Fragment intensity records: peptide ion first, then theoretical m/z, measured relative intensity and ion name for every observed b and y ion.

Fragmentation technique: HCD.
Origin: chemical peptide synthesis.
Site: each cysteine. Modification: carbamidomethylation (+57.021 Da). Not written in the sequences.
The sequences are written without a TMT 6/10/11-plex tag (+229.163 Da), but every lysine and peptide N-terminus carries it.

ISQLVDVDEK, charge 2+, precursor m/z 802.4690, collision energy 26
{505.318, 100} [y2]  {1099.620, 74} [b8]  {885.524, 63} [b6]  {719.414, 60} [y4]  {1261.684, 59} [y9]  {343.254, 53} [b1]  {834.441, 42} [y5]  {671.429, 38} [b4]
{933.509, 34} [y6]  {770.497, 32} [b5]  {376.276, 30} [y1]  {558.345, 29} [b3]  {1046.593, 23} [y7]  {620.345, 22} [y3]  {430.286, 19} [b2]  {1228.662, 18} [b9]
{984.593, 14} [b7]  {1174.652, 8} [y8]

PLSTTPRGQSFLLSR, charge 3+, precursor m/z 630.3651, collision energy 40
{175.119, 100} [y1]  {907.500, 48} [y8]  {628.387, 39} [b4]  {701.388, 39} [b11 2+]  {729.434, 32} [b5]  {527.339, 30} [b3]  {627.854, 30} [b10 2+]  {757.930, 26} [b12 2+]
{440.307, 25} [b2]  {722.420, 25} [y6]  {857.988, 25} [b14 2+]  {262.151, 14} [y2]  {580.830, 14} [y10 2+]  {635.388, 14} [y5]  {850.478, 13} [y7]  {584.338, 12} [b9 2+]
{488.319, 11} [y4]  {375.235, 10} [y3]  {491.798, 9} [b7 2+]  {781.936, 9} [y14 2+]  {725.394, 8} [y13 2+]  {814.472, 7} [b13 2+]  {681.878, 6} [y12 2+]  {327.223, 4} [b1]
{1160.653, 4} [y10]  {532.304, 2} [y9 2+]

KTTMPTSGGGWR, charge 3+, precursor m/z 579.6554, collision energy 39
{395.265, 100} [b3 2+]  {817.395, 74} [y8]  {175.119, 55} [y1]  {460.786, 55} [b4 2+]  {619.295, 32} [y6]  {720.342, 30} [y7]  {344.742, 27} [b2 2+]  {688.884, 24} [b10 2+]
{532.263, 16} [y5]  {660.373, 14} [b9 2+]  {294.218, 12} [b1 2+]  {559.836, 12} [b6 2+]  {948.436, 12} [y9]  {587.428, 11} [b1]  {789.523, 11} [b3]  {781.924, 10} [b11 2+]
{631.863, 9} [b8 2+]  {920.564, 8} [b4]  {409.201, 6} [y8 2+]  {688.476, 6} [b2]  {603.352, 5} [b7 2+]  {1049.483, 5} [y10]  {361.198, 4} [y2]  {475.241, 4} [y4]
{509.312, 3} [b5 2+]

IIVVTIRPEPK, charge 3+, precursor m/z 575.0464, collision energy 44
{473.328, 100} [y2]  {343.254, 50} [b1]  {555.407, 47} [b3]  {456.338, 44} [b2]  {699.424, 33} [y4]  {654.475, 25} [b4]  {690.942, 20} [y10 2+]  {376.276, 17} [y1]
{755.523, 17} [b5]  {512.858, 10} [b7 2+]  {634.400, 9} [y9 2+]  {625.905, 8} [b9 2+]  {237.168, 5} [y2 2+]  {602.371, 5} [y3]  {484.808, 4} [y6 2+]  {584.866, 4} [y8 2+]
{1069.657, 4} [y7]  {1168.725, 4} [y8]  {428.266, 3} [y5 2+]  {868.607, 3} [b6]  {1267.794, 3} [y9]  {535.332, 2} [y7 2+]  {968.609, 2} [y6]  {1380.878, 2} [y10]
{350.216, 1} [y4 2+]  {561.384, 1} [b8 2+]

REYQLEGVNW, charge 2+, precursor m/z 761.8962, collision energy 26
{659.851, 100} [b9 2+]  {602.830, 44} [b8 2+]  {319.140, 36} [y2]  {524.785, 33} [b6 2+]  {1204.652, 32} [b8]  {553.296, 25} [b7 2+]  {1048.562, 16} [b6]  {1105.584, 13} [b7]
{1318.695, 12} [b9]  {205.097, 10} [y1]  {806.436, 9} [b4]  {919.520, 8} [b5]  {515.314, 5} [b2]  {460.264, 4} [b5 2+]  {678.377, 4} [b3]  {386.271, 3} [b1]
{418.208, 2} [y3]  {475.230, 2} [y4]  {604.273, 2} [y5]  {717.357, 2} [y6]  {1008.479, 1} [y8]

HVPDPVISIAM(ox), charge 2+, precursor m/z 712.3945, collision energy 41
{678.377, 100} [b4]  {466.298, 79} [b2]  {367.229, 48} [b1]  {388.219, 37} [b5 2+]  {237.090, 30} [y2]  {166.053, 29} [y1]  {874.498, 16} [b6]  {437.753, 12} [b6 2+]
{775.430, 7} [b5]  {987.582, 2} [b7]  {1074.615, 2} [b8]  {350.174, 1} [y3]  {563.350, 1} [b3]

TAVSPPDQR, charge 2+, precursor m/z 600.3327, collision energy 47
{303.178, 100} [y2]  {402.255, 40} [b2]  {588.355, 29} [b4]  {501.323, 28} [b3]  {175.119, 26} [y1]  {331.218, 23} [b1]  {612.310, 7} [y5]  {699.342, 4} [y6]
{869.448, 3} [y8]  {897.488, 3} [b7]  {515.257, 2} [y4]  {798.410, 1} [y7]

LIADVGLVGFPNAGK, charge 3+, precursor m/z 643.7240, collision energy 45
{798.492, 100} [b6]  {642.402, 87} [b4]  {376.276, 48} [y1]  {343.254, 40} [b1]  {715.430, 34} [y5]  {433.297, 32} [y2]  {504.334, 31} [y3]  {911.576, 27} [b7]
{456.338, 25} [b2]  {618.377, 23} [y4]  {741.471, 16} [b5]  {527.375, 14} [b3]  {1010.645, 3} [b8]  {358.219, 2} [y5 2+]  {919.520, 2} [y7]

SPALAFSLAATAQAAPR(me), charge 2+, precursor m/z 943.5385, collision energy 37
{317.202, 100} [b1]  {485.292, 50} [b3]  {598.376, 50} [b4]  {669.413, 45} [b5]  {1569.875, 31} [y16]  {189.135, 29} [y1]  {1070.595, 27} [y11]  {1217.664, 27} [y12]
{1288.701, 25} [y13]  {286.187, 22} [y2]  {903.514, 22} [b7]  {816.482, 19} [b6]  {983.563, 19} [y10]  {870.479, 18} [y9]  {1087.635, 14} [b9]  {728.405, 13} [y7]
{1158.672, 12} [b10]  {799.442, 11} [y8]  {1401.785, 9} [y14]  {1472.822, 9} [y15]  {357.224, 7} [y3]